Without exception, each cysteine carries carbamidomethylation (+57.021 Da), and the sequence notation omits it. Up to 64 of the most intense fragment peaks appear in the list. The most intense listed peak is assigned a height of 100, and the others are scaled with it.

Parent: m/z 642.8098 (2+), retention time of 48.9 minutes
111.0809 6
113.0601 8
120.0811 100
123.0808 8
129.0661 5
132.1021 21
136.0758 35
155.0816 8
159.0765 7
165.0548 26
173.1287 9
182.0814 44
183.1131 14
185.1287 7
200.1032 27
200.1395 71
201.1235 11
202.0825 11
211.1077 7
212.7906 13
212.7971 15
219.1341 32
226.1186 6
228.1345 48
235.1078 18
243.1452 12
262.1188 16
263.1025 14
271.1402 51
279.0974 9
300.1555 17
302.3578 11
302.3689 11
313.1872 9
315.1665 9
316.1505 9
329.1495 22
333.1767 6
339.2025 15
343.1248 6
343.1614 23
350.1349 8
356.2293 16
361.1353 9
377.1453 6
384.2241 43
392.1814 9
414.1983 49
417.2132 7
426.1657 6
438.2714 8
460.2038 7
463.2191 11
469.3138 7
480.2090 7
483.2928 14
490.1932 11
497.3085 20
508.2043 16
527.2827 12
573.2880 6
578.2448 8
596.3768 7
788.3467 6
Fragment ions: 132.10 y1 +L, 219.13 y2 +S, 333.18 y3 +N, 228.13 b2 +NL, 343.16 b3 +D, 414.20 b4 +A, 527.28 b5 +I, 201.12 y2-18, 316.15 y3-17, 463.22 y4-17, 578.24 y5-17, 211.11 b2-17, 788.35 b7-17, 200.14 a2, 315.17 a3, 185.13 int. AI, 202.08 int. NS, 235.11 int. DF-28, 262.12 int. FN, 263.10 int. DF, 279.10 int. YD, 300.16 int. LDA, 377.15 int. DFN, 392.18 int. IYD, 426.17 int. YDF, 120.08 imm. F, 136.08 imm. Y
Candidate sequences:
1) NLDAIYDFNSL: 0.99
Formula: C58H85N13O20; Calculated monoisotopic mass: 1283.6034 Da; Error: +1.3 ppm; Source protein: DotC (dotC, A0A128XJK1); Taxon: Legionella pneumophila; Termini: one end was not made by the enzyme; Stretches of unproven order: N1-L2, Y6-F8

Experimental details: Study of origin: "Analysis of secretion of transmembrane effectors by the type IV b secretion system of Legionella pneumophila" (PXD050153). Taxonomy: Legionella pneumophila. Digestion protease: trypsin. Instrument and fragmentation method: Q Exactive, HCD.